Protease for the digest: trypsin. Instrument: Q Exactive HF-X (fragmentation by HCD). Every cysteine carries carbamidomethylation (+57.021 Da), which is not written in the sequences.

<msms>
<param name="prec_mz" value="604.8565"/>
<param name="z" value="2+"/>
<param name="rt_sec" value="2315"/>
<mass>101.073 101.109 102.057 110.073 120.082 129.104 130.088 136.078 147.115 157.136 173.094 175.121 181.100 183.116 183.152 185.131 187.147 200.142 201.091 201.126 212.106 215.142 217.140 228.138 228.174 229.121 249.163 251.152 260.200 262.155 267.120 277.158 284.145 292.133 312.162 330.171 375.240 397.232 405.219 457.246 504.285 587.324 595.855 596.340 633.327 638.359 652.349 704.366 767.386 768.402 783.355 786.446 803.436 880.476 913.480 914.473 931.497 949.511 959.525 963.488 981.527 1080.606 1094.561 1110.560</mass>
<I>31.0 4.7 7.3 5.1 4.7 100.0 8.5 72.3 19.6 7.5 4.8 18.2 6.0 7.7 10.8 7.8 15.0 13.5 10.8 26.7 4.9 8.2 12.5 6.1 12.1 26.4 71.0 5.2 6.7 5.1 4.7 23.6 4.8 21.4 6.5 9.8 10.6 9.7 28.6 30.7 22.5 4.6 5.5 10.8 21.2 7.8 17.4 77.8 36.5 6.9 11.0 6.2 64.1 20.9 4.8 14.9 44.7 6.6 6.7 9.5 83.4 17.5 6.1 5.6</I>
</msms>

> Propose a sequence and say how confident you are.
KVTIETNYLK
How sure: very strong, 99%

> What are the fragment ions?
a1 = 101.109, imm(E) = 102.057, y1-H2O = 129.104, y1-NH3 = 130.088, imm(Y) = 136.078, y1 = 147.115, b2 = 228.174, y2 = 260.200, p-H2O++ = 595.855, p-NH3++ = 596.340, y5 = 638.359, b7 = 786.446, b8-H2O = 931.497, b8 = 949.511, y9 = 1080.606
Likely interfering peptide: LYQVAEETVR, 2+, precursor 604.33. Ions: y1 = 175.121, b2 = 277.158, y3 = 375.240, b3 = 405.219, b4 = 504.285, y5 = 633.327, b6 = 704.366, y7 = 803.436, y9 = 1094.561